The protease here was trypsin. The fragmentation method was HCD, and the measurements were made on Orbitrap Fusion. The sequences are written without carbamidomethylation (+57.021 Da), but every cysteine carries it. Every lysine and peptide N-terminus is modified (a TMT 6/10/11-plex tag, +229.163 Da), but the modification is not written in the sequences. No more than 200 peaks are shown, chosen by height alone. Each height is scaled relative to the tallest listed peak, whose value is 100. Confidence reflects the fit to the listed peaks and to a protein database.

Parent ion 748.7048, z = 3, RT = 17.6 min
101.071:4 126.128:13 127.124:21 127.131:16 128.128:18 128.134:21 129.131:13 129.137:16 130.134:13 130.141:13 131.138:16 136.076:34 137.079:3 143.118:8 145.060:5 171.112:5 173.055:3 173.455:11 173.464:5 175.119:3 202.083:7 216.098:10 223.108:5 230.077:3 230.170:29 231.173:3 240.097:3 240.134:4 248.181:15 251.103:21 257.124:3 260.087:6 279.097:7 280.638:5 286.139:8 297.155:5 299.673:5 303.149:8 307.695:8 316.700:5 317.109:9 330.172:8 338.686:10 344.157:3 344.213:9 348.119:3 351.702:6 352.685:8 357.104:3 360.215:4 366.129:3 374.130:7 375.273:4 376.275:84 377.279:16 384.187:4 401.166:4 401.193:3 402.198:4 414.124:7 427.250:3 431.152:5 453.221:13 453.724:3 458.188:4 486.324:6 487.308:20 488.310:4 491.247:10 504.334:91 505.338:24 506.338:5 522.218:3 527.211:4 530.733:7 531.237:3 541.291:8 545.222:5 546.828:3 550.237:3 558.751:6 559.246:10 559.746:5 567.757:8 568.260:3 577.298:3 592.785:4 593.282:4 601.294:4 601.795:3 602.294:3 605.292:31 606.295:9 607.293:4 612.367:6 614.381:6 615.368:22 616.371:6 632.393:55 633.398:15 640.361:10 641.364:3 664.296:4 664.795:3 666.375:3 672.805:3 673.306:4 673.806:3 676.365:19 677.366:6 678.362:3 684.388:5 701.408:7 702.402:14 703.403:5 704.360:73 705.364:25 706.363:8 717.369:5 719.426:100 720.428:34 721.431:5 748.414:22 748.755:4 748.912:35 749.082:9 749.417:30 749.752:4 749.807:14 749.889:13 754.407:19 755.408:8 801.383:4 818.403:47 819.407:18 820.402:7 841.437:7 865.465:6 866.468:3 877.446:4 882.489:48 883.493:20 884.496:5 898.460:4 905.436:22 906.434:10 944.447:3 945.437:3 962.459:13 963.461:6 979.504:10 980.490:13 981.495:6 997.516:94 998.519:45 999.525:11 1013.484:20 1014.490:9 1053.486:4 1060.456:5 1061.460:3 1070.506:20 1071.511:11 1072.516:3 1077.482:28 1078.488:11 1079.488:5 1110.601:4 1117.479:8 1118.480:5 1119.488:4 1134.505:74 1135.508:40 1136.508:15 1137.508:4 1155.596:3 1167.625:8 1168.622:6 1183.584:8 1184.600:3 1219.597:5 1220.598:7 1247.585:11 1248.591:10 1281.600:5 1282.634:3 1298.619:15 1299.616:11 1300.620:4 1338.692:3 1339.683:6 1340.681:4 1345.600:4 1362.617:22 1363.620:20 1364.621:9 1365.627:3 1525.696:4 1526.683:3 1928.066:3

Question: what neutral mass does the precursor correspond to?
Neutral mass: 2243.093 Da; formula: (m/z − 1.00728) × 3.

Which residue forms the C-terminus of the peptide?
Lysine (K)

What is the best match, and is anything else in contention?
NM[+15.9949]NVNSGDGIDYSQQK (almost certain)

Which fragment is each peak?
719.426 [y4], 997.516 [y6], 504.334 [y2], 376.275 [y1], 1134.505 [b9], 704.360 [b4], 632.393 [y3], 882.489 [y5], 818.403 [b5], 998.519 [y6 13C], 1135.508 [b9 13C], 136.076 [immonium Y], 720.428 [y4 13C], 605.292 [b3], 230.170 [tag ion], 1077.482 [b8], 705.364 [b4 13C], 505.338 [y2 13C], 905.436 [b6], 1362.617 [b11], 615.368 [y3-NH3], 251.103 [int. YS], 128.134 [reporter ion], 127.124 [reporter ion], 1363.620 [b11 13C], 1070.506 [b9-CH4SO], 883.493 [y5 13C], 487.308 [y2-NH3], 1013.484 [b8-CH4SO], 676.365 [a4], 754.407 [b5-CH4SO], 819.407 [b5 13C], 128.128 [reporter ion], 127.131 [reporter ion], 129.137 [reporter ion], 377.279 [y1 13C], 131.138 [reporter ion], 633.398 [y3 13C], 1136.508 [b9 13C2], 1298.619 [b11-CH4SO], 702.402 [y4-NH3], 962.459 [b7], 980.490 [y6-NH3], 130.134 [reporter ion], 126.128 [reporter ion], 129.131 [reporter ion], 130.141 [reporter ion], 999.525 [y6 13C2], 1247.585 [b10], 1071.511 [b9-CH4SO 13C], 1299.616 [b11-CH4SO 13C], 1078.488 [b8 13C], 216.098 [int. SQ], 979.504 [y6-H2O], 640.361 [b4-CH4SO], 491.247 [b2], 906.434 [b6 13C], 1248.591 [b10 13C], 344.213 [b1], 606.295 [b3 13C], 1364.621 [b11 13C2], 1014.490 [b8-CH4SO 13C], 317.109 [int. SGDG], 541.291 [b3-CH4SO], 1167.625 [y8], 1117.479 [b9-NH3], 286.139 [int. DGI], 706.363 [b4 13C2], 143.118 [int. GI-CO], 755.408 [b5-CH4SO 13C], 1183.584 [b10-CH4SO], 841.437 [b6-CH4SO], 202.083 [int. NS], 279.097 [int. DY], 374.130 [int. NSGD], 701.408 [y4-H2O], 1220.598 [a10 13C], 963.461 [b7 13C], 677.366 [a4 13C], 865.465 [y5-NH3], 260.087 [int. SGD], 1168.622 [y8 13C], 351.702 [y4-NH3(2+)], 486.324 [y2-H2O], 614.381 [y3-H2O], 981.495 [y6-NH3 13C], 616.371 [y3-NH3 13C], 1060.456 [b8-NH3], 1079.488 [b8 13C2], 721.431 [y4 13C2], 506.338 [y2 13C2], 1118.480 [b9-NH3 13C], 1219.597 [a10], 145.060 [int. SG], 703.403 [y4-NH3 13C], 884.496 [y5 13C2], 223.108 [int. YS-CO], 316.700 [y3(2+)], 171.112 [int. GI], 1345.600 [b11-NH3], 488.310 [y2-NH3 13C], 1300.620 [b11-CH4SO 13C2], 401.166 [int. DGID], 1137.508 [b9 13C3], 360.215 [y4(2+)], 898.460 [b7-CH4SO], 877.446 [a6], 607.293 [b3 13C2], 801.383 [b5-NH3], 1119.488 [b9-NH3 13C2], 1110.601 [y7], 101.071 [immonium Q], 348.119 [int. DYS-H2O], 866.468 [y5-NH3 13C], 1061.460 [b8-NH3 13C], 230.077 [int. GDG], 1365.627 [b11 13C3], 945.437 [b7-NH3], 231.173 [tag ion 13C], 641.364 [b4-CH4SO 13C], 1072.516 [b9-CH4SO 13C2], 427.250 [b2-CH4SO], 366.129 [int. DYS], 173.055 [int. GD], 137.079 [immonium Y 13C], 257.124 [int. QQ], 577.298 [a3], 344.157 [int. SQQ], 944.447 [b7-H2O]